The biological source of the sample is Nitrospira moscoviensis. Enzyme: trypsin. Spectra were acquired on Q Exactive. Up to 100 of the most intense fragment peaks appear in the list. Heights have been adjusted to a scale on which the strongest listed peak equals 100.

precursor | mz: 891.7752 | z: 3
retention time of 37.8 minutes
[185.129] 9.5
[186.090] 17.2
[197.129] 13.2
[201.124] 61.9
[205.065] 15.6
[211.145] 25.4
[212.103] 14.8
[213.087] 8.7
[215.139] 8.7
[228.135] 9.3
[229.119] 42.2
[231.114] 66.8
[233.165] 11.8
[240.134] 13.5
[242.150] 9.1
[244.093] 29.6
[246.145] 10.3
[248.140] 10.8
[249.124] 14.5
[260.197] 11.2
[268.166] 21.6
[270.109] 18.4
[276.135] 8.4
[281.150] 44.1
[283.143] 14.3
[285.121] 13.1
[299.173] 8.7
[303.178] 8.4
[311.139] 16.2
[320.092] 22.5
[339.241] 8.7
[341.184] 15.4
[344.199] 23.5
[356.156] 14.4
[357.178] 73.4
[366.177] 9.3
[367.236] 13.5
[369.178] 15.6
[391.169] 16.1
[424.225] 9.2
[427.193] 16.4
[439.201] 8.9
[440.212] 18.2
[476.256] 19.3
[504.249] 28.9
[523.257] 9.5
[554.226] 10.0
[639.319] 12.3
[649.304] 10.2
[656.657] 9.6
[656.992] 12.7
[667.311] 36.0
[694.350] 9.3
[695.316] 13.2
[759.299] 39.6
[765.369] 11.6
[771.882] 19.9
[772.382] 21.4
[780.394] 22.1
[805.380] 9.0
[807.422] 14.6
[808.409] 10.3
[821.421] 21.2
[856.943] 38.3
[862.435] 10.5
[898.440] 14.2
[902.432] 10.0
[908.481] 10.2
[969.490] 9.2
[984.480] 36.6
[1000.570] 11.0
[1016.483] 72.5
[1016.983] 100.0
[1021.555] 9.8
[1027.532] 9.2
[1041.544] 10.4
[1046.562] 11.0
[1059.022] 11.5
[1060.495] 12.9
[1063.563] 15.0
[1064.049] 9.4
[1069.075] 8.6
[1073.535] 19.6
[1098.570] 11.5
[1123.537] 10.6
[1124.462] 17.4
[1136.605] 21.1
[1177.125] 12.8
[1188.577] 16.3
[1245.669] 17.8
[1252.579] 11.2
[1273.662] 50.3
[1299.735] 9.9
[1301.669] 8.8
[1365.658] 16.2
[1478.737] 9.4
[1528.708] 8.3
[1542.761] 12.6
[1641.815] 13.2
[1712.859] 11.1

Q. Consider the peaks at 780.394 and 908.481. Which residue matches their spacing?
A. Peak-to-peak difference 128.087; matches lysine (K), residue mass 128.095.

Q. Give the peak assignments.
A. b18^2 M+1 at 1016.983 | b3 at 357.178 | b18^2 at 1016.483 | a2 at 201.124 | b10 at 1273.662 | y2 at 281.150 | b2 at 229.119 | b15^2 at 856.943 | b5 at 667.311 | b4 at 504.249 | internal M(ox)GD at 320.092 | b6 at 780.394 | b13^2 M+1 at 772.382 | b14^2 at 821.421 | b9 at 1136.605 | b13^2 at 771.882 | internal PGD at 270.109 | internal PGDVA at 440.212 | a10 at 1245.669 | b21-NH3^2 at 1188.577 | internal PGDV at 369.178 | b14 at 1641.815 | b13 at 1542.761 | a5 at 639.319 | b15 at 1712.859 | b5-H2O at 649.304 | b7 at 908.481 | internal DQFY at 554.226 | internal LDH at 366.177 | internal FYL at 424.225 | internal QFY at 439.201

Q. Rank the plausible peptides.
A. LDQFYLKLDHPGDVAM(ox)GDLFTVY
ID confidence: 0.99

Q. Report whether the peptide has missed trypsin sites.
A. The chain stayed uncut after K7, which makes 1.